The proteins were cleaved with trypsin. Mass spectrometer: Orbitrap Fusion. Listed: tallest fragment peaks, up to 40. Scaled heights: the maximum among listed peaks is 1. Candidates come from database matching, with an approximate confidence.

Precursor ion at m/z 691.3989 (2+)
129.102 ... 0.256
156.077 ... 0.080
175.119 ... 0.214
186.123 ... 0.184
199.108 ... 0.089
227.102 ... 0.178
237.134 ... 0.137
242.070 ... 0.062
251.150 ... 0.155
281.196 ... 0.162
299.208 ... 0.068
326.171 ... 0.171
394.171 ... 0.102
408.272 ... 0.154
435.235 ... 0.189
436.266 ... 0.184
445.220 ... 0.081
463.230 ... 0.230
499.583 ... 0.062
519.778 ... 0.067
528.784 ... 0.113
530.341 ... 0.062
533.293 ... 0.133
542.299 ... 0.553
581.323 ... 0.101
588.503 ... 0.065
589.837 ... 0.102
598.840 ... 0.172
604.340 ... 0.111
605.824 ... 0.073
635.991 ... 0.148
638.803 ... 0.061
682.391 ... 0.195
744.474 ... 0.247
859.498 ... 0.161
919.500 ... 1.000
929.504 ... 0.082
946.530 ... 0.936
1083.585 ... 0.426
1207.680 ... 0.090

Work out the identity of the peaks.
y8 (946.530) | y9(2+) (542.299) | y9 (1083.585) | y6 (744.474) | y1 (175.119) | precursor-H2O(2+) (682.391) | b2 (186.123) | b4 (436.266) | y10(2+) (598.840) | b3-H2O (281.196) | y7 (859.498) | internal-LH (251.150) | a4 (408.272) | y9-H2O(2+) (533.293) | b11(2+) (604.340) | y10-H2O(2+) (589.837) | b11 (1207.680) | y8-NH3 (929.504) | b3 (299.208) | y4 (530.341)

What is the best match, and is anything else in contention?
{"GKLHSDTINLKR": 0.99}

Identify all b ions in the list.
b2, b3, b4 and b11.

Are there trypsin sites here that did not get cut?
It contains 2, located after K2 and K11.